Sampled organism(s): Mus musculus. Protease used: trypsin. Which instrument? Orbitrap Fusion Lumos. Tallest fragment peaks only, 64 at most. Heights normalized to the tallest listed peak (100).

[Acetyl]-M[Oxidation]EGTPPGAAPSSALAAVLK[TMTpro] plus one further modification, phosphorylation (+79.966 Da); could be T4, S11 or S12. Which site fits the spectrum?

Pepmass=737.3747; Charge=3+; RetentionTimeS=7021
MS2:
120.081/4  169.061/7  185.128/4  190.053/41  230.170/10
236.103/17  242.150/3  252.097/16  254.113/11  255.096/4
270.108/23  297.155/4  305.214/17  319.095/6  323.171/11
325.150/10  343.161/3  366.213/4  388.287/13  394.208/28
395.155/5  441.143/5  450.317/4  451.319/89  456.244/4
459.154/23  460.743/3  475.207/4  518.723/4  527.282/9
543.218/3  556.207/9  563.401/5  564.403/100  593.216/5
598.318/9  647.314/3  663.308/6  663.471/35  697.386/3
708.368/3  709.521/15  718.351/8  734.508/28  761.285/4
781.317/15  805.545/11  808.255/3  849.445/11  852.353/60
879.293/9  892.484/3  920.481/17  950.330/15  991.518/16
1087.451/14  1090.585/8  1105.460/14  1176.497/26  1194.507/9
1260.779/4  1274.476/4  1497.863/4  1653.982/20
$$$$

b8 at 879.293, b9 at 950.330 and y15 at 1653.982 can be matched with the modification on T4, but not with it on S11. Judged by b8 at 879.293, b9 at 950.330 and y15 at 1653.982, the fit is to T4 and not to S12. The modification is located at T4, i.e. [Acetyl]-M[Oxidation]EGT[Phospho]PPGAAPSSALAAVLK[TMTpro].

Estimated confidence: 99%
Peaks accounted for: 185.128 int(AL), 190.053 b1, 242.150 int(AAV), 255.096 b2-CH4SO, 297.155 int(PGAA), 305.214 cleaved tag, 319.095 b2, 323.171 int(PPGA), 343.161 int(APSS), 394.208 int(PPGAA), 451.319 y1, 456.244 int(PSSAL), 459.154 b4-H3PO4, 527.282 int(PSSALA), 556.207 b5-H3PO4, 564.403 y2, 663.471 y3, 734.508 y4, 781.317 b8-H3PO4, 805.545 y5, 808.255 b7, 852.353 b9-H3PO4, 879.293 b8, 950.330 b9, 1194.507 b13-H3PO4, 1260.779 y10, 1274.476 b13-H2O, 1653.982 y15